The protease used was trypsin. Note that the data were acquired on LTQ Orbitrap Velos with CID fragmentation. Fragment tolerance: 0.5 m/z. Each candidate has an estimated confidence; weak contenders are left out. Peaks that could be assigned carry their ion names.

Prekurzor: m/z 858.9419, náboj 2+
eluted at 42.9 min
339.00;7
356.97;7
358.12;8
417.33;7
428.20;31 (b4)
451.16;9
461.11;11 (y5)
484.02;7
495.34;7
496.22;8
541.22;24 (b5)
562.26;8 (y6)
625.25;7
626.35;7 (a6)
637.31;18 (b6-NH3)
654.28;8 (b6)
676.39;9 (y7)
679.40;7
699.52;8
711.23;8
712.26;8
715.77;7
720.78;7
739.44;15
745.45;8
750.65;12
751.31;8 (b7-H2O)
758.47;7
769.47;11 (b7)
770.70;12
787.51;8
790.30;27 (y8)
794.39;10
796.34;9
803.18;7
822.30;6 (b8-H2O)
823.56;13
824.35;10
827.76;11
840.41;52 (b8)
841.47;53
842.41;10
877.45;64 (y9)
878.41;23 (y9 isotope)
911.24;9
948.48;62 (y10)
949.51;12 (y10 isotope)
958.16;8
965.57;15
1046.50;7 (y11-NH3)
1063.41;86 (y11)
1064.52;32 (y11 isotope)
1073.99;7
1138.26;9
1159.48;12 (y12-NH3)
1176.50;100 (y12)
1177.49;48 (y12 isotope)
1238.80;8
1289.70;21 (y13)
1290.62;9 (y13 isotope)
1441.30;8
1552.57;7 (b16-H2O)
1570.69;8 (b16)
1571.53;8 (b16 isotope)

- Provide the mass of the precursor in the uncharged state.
  Using (m/z − 1.00728) × 2, the mass is 1715.869 Da.

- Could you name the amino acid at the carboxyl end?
  Lysine (K).

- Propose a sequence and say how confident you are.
  LANEIIDASNNTGSAVK
Confidence: firm, 99%

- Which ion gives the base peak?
  The ion y12 accounts for m/z 1176.50: the last 12 residues (IDASNNTGSAVK), charge 1+.